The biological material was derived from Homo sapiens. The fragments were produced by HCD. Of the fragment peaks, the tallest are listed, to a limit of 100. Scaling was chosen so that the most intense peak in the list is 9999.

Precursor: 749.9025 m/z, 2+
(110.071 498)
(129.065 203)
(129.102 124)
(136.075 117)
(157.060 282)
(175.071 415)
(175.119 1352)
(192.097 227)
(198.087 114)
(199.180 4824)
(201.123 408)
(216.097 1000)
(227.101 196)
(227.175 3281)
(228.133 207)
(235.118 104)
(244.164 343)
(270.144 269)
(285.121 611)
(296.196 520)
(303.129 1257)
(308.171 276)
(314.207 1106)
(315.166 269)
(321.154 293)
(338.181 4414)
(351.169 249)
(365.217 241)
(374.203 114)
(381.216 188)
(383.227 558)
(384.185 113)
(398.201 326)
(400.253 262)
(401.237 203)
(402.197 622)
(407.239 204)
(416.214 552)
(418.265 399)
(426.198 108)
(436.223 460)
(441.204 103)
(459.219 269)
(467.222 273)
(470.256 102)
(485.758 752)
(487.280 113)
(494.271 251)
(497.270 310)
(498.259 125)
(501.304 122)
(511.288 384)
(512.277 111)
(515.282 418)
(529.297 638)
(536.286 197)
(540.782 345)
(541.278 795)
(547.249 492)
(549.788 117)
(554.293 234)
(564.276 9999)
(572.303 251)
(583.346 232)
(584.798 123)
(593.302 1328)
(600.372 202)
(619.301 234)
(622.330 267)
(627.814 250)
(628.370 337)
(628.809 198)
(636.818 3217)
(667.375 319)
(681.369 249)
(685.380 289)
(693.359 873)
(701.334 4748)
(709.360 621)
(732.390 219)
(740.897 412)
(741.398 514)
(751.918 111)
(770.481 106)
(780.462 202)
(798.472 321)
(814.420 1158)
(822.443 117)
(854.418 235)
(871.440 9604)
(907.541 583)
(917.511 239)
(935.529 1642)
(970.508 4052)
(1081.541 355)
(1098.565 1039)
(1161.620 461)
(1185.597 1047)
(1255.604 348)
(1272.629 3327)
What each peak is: imm(H) = 110.07; imm(Y) = 136.08; internal SS-H2O = 157.06; internal SS = 175.07; y1 = 175.12; internal SQ-H2O = 198.09; a2 = 199.18; internal LS = 201.12; internal SQ = 216.10; internal PE = 227.10; b2 = 227.18; internal QV = 228.13; internal HP = 235.12; internal SSQ-H2O = 285.12; b3-H2O = 296.20; internal SSQ = 303.13; internal GLH = 308.17; b3 = 314.21; internal SQV = 315.17; y2-NH3 = 321.15; y2 = 338.18; b4-H2O = 383.23; b4 = 401.24; internal SSQV = 402.20; internal VGLH = 407.24; internal LSSQ = 416.21; y7^2 = 436.22; y3 = 467.22; y8^2 = 485.76; a5 = 501.30; b5-H2O = 511.29; b5 = 529.30; y9-H2O^2 = 540.78; y9-NH3^2 = 541.28; y4-NH3 = 547.25; y9^2 = 549.79; y4 = 564.28; y10^2 = 593.30; a6 = 600.37; y11-H2O^2 = 627.81; b6 = 628.37; y11^2 = 636.82; b7-H2O = 667.38; b7 = 685.38; y12^2 = 693.36; y5 = 701.33; precursor-H2O^2 = 740.90; precursor-H2O^2+i = 741.40; b8-H2O = 780.46; b8 = 798.47; y6 = 814.42; y7-NH3 = 854.42; y7 = 871.44; b9-H2O = 917.51; b9 = 935.53; y8 = 970.51; y9-NH3 = 1081.54; y9 = 1098.57; b11 = 1161.62; y10 = 1185.60; y11-NH3 = 1255.60; y11 = 1272.63
ID: LLSSQVGLHPEYR
Chance of being right: 99%
Modified residues: none | Chemical formula: C67H107N19O20 | Calculated monoisotopic mass: 1497.7940 Da | Error: -2.4 ppm | Cleavages seen: 12 of 12 | Stretches of unproven order: none